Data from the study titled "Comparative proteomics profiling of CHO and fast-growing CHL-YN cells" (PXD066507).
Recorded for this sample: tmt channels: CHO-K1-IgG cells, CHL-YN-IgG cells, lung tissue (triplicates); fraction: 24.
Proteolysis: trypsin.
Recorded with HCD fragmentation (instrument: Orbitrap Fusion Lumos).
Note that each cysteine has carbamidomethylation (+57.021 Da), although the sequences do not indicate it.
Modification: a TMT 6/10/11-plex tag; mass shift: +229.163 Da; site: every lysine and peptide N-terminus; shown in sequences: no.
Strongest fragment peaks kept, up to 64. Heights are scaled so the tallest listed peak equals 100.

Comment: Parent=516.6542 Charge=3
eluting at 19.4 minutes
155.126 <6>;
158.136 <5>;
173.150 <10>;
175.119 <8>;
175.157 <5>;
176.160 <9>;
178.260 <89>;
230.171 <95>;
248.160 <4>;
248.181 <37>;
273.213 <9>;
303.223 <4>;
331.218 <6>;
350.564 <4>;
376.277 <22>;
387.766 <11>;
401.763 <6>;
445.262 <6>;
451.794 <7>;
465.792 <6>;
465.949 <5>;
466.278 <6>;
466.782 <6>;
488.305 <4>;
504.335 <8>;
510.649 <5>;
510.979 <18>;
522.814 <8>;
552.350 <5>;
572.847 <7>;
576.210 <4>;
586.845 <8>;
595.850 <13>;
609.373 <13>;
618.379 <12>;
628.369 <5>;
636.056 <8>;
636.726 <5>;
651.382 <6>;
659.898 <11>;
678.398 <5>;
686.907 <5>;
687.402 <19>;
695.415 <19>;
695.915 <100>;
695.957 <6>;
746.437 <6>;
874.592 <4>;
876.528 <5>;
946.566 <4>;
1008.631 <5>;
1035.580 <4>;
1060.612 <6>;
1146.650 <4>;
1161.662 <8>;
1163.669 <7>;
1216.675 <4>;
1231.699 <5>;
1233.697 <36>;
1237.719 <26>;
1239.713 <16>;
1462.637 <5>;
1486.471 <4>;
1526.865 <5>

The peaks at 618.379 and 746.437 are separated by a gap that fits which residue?
The match is glutamine (Q): gap 128.058, residue mass 128.059.

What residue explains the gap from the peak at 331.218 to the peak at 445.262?
Gap 114.044: asparagine (N), residue mass 114.043.

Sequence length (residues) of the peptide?
It has 7 residues.

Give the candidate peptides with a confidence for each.
TNKQNQK
Chance of being right: 0.99
Not ruled out: n/a

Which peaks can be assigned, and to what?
{"376.277": "y1", "504.335": "y2", "618.379": "y3", "746.437": "y4", "552.350": "y5 2+", "609.373": "y6 2+", "331.218": "b1", "445.262": "b2", "401.763": "b3 2+", "465.792": "b4 2+", "522.814": "b5 2+", "586.845": "b6 2+", "303.223": "a1", "510.649": "parent-H2O 3+", "510.979": "parent-NH3 3+", "230.171": "intact tag"}

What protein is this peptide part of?
Myosin phosphatase Rho-interacting protein (Mprip, A0A9J7GDH0), residues 151 to 157.

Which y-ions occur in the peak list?
y1, y2, y3, y4, y5 and y6.

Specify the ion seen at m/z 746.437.
It is y4 at m/z 746.437: the last 4 residues (QNQK), charge 1+.